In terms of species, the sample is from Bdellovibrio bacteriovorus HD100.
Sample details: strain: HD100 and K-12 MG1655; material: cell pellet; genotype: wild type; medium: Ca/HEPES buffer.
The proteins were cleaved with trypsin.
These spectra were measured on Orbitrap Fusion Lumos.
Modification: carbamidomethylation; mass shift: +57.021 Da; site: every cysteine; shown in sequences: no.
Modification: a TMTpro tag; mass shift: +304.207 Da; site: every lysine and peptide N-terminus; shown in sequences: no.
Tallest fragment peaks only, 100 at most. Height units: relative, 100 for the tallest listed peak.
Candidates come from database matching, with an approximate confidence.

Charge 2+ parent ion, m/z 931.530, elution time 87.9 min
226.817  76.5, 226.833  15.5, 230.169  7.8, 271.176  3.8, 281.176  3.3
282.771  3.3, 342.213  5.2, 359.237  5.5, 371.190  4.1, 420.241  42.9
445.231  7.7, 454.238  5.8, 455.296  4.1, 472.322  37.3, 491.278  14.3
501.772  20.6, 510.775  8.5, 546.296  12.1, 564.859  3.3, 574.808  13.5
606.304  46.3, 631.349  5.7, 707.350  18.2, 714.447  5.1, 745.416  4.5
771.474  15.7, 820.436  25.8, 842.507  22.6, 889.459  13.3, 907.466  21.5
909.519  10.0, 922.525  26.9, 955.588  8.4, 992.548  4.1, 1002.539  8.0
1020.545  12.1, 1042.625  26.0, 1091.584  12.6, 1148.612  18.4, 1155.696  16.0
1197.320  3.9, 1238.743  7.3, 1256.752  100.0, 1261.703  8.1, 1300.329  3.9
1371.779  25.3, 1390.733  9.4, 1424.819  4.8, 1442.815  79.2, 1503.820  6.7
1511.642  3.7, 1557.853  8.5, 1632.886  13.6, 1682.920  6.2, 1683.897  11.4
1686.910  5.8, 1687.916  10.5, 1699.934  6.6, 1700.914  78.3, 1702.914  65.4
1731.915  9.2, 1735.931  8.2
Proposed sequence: DADTLSLAGIELAIR - firm
PTMs: only the fixed ones
Intensity explained: 61%
Protein match: Dihydrolipoyllysine-residue succinyltransferase component of 2-oxoglutarate dehydrogenase complex (sucB, Q6MJP1)
Residues: 300-314
Species: Bdellovibrio bacteriovorus
Measured neutral mass: 1861.045 Da
Residues whose order the peaks leave open: A13-I14
Labelled peaks: 1256.75 (y12), 1442.82 (y14), 606.30 (b3), 420.24 (b1), 472.32 (y4), 922.53 (parent-18^2), 1042.63 (y10), 820.44 (b5), 1371.78 (y13), 842.51 (y8), 907.47 (b6), 1148.61 (b9), 707.35 (b4), 1155.70 (y11), 771.47 (y7), 491.28 (b2), 889.46 (b6-18), 1091.58 (b8), 1020.55 (b7), 1687.92 (b14), 1390.73 (b11), 955.59 (y9), 1261.70 (b10), 1002.54 (b7-18), 1238.74 (y12-18), 1503.82 (b12), 359.24 (y3), 342.21 (y3-17), 714.45 (y6), 1424.82 (y14-18), 992.55 (a7), 371.19 (AGIE internal), 455.30 (y4-17), 271.18 (y2-17)